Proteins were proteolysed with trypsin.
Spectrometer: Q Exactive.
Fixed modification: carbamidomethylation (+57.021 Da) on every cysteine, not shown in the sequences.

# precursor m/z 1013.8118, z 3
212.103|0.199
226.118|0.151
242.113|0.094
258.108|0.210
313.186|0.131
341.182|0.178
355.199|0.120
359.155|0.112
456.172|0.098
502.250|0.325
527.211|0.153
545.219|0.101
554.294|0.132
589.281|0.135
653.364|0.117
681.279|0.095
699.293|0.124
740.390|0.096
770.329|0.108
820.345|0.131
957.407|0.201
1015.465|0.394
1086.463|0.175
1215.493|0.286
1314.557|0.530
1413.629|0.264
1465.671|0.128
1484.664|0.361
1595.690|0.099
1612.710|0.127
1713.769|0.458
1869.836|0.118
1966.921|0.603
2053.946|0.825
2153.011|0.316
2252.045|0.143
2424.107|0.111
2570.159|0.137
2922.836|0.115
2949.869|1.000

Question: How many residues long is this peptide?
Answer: Residue count: 30.

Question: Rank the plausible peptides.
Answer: ASAEGEATAVVSPGVTQAVVEEHCASPEEK
Match confidence: 0.99
Runners-up: none close

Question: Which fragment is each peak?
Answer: b3-H2O = 212.10; int. SPG = 242.11; int. AEG = 258.11; int. VSPG = 341.18; int. PGVT = 355.20; b4 = 359.16; y4 = 502.25; b6-H2O = 527.21; b6 = 545.22; int. PGVTQA = 554.29; y5 = 589.28; b8-H2O = 699.29; b9-H2O = 770.33; y7 = 820.35; y8 = 957.41; y10 = 1215.49; y11 = 1314.56; y12 = 1413.63; y13 = 1484.66; y14-NH3 = 1595.69; y14 = 1612.71; y15 = 1713.77; y18 = 1966.92; y19 = 2053.95; y20 = 2153.01

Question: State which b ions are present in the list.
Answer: b4 and b6.